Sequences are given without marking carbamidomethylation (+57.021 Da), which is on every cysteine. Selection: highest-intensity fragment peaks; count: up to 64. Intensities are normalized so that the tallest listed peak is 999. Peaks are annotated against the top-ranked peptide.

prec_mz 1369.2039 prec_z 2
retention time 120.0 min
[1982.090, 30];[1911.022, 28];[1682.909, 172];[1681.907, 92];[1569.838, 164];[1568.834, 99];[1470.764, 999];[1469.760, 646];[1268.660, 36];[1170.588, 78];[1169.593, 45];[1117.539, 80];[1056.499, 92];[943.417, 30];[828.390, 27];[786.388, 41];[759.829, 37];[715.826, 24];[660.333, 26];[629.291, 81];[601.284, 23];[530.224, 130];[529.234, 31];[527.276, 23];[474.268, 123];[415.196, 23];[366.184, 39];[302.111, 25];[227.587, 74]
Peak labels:
1470.764	y15 iso1
1469.760	y15
1682.909	y17 iso1
1569.838	y16 iso1
530.224	b4
474.268	y4
1568.834	y16
1056.499	b9
1681.907	y17
629.291	b5
1117.539	y11
1169.593	b10
1268.660	b11
943.417	b8
828.390	b7
660.333	y6
302.111	int. WD
415.196	b3
Proposed peptide: DLWDVQADILVPAALGGEITADVAER [0.90]
Molecular formula: C121H193N31O41; Precursor error: -1.4 ppm; Bond coverage: 11 of 25; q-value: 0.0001; Protein match: Glu/Leu/Phe/Val dehydrogenase family protein (MXAN_4327, Q1D4C2); Residues the ladder does not order: D1-W3, Q6-A7, P12-L15, G16-T20, A21-D22, V23-R26

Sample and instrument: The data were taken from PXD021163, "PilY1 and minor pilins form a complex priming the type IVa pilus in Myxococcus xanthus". In terms of species, the sample is from Myxococcus xanthus DK 1622. Experimental condition: strain: DK1622 derivative. Peptides were produced with trypsin as the protease. Note that the instrument was Q Exactive.